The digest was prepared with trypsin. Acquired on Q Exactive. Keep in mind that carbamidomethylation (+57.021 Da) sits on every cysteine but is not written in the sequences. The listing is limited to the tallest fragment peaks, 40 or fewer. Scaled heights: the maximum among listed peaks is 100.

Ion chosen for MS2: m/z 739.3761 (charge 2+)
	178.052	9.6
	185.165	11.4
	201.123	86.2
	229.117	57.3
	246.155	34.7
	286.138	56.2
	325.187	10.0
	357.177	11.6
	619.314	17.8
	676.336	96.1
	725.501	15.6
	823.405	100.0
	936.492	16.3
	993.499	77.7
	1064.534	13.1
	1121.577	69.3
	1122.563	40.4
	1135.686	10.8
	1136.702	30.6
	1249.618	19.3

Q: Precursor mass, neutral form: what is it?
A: Take the m/z, subtract 1.00728, multiply what remains by 2, and you get 1476.738 Da.

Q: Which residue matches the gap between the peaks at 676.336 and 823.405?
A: They sit 147.069 apart, and that matches phenylalanine (F) (residue mass 147.068).

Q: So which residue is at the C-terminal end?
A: Arginine (R).

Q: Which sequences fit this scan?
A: DIGAGAGLFGPFEAR
Probability correct: 0.99
Lower-ranked matches: none

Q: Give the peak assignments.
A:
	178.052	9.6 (n/a)
	185.165	11.4 (n/a)
	201.123	86.2 (a2)
	229.117	57.3 (b2)
	246.155	34.7 (y2)
	286.138	56.2 (b3)
	325.187	10.0 (n/a)
	357.177	11.6 (b4)
	619.314	17.8 (y5)
	676.336	96.1 (y6)
	725.501	15.6 (n/a)
	823.405	100.0 (y7)
	936.492	16.3 (y8)
	993.499	77.7 (y9)
	1064.534	13.1 (y10)
	1121.577	69.3 (y11)
	1122.563	40.4 (n/a)
	1135.686	10.8 (n/a)
	1136.702	30.6 (n/a)
	1249.618	19.3 (y13)

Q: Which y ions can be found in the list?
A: y2, y5, y6, y7, y8, y9, y10, y11 and y13.